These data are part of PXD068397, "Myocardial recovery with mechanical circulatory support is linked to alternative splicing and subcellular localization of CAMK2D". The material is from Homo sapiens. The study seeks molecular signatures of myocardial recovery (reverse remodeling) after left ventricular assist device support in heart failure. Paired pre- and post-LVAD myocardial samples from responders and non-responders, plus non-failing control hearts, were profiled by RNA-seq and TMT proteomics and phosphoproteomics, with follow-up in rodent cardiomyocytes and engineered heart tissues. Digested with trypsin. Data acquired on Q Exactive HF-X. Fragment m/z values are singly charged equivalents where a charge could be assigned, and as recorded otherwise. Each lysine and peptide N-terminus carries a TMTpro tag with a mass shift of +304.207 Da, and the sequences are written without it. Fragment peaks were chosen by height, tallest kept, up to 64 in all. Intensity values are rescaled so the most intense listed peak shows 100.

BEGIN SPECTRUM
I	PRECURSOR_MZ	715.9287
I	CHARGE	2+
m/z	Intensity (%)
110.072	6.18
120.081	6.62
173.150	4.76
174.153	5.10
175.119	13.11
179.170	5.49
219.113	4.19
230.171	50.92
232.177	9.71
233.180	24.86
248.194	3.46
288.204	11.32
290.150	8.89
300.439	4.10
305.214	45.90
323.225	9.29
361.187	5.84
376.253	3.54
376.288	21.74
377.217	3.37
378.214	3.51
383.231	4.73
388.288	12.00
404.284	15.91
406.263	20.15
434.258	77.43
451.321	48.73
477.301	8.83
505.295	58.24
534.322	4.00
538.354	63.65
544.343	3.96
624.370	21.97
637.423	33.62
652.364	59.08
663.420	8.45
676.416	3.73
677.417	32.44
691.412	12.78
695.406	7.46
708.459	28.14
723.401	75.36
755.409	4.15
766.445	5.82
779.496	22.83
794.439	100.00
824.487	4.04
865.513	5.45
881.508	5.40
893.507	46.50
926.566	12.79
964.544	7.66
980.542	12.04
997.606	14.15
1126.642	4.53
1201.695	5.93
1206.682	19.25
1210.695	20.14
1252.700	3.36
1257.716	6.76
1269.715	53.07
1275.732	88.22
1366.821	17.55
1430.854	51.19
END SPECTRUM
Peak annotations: 451.321 y1 +K | 538.354 y2 +S | 637.423 y3 +V | 708.459 y4 +A | 779.496 y5 +A | 926.566 y6 +F | 997.606 y7 +A | 434.258 b1 +E | 505.295 b2 +A | 652.364 b3 +F | 723.401 b4 +A | 794.439 b5 +A | 893.507 b6 +V | 980.542 b7 +S | 406.263 a1 | 477.301 a2 | 624.370 a3 | 695.406 a4 | 766.445 a5 | 865.513 a6 | 1430.854 parent | 219.113 AF internal | 290.150 AFA internal | 361.187 AFAA internal | 120.081 immonium F | 305.214 cleaved tag
Match: EAFAAVSK [0.99]
PTMs: only the fixed ones | Precursor error: +0.2 ppm | Matched intensity: 62% | Cleavages seen: 7 of 7 | Protein: Carboxypeptidase B2 (CPB2, Q96IY4) | Organism: Homo sapiens | Neutral mass: 1429.843 Da